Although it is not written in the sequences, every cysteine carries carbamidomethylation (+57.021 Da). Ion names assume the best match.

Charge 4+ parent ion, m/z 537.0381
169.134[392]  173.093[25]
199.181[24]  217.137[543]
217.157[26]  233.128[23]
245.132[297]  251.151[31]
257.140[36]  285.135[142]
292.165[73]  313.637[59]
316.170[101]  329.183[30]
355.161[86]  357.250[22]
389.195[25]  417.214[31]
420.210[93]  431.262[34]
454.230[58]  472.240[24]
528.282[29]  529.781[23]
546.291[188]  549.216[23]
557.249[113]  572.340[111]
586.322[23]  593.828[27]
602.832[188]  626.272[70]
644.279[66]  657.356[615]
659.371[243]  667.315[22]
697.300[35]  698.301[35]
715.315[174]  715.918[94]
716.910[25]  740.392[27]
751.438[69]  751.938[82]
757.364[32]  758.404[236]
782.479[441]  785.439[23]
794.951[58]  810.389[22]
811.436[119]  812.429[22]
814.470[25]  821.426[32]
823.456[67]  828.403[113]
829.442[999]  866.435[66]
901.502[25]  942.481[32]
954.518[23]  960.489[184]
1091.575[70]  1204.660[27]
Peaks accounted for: [(420.210, "y4"), (954.518, "y8"), (1091.575, "y9 +H"), (546.291, "y9 2+"), (1204.660, "y10 +L"), (602.832, "y10 2+"), (659.371, "y11 2+ +I"), (715.918, "y12 2+ +L"), (751.438, "y13 2+ +A"), (823.456, "y15 2+ +GS"), (285.135, "b2 +HF"), (557.249, "b5 +SQG"), (644.279, "b6 +S"), (715.315, "b7 +A"), (828.403, "b8 +L"), (794.951, "b14 2+"), (593.828, "y10-H2O 2+"), (814.470, "y15-H2O 2+"), (626.272, "b6-H2O"), (313.637, "b6-H2O 2+"), (697.300, "b7-H2O"), (698.301, "b7-NH3"), (810.389, "b8-H2O"), (257.140, "a2"), (329.183, "GSAL internal"), (751.938, "y13 2+ 13C")]
Assignment: HFSQGSALILHQRIHSGEK (0.99)
Modified residues: none | Chemical formula: C94H149N31O27 | Monoisotopic mass: 2144.1239 Da | Protein's organism: Homo sapiens

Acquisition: Species sampled: Homo sapiens. Sample details: strain: U2OS; treatment: hydroxyurea; time: 24 h; extract: His10-SUMO-2 conjugate purification (denaturing). The protease here was trypsin. The fragmentation method was HCD.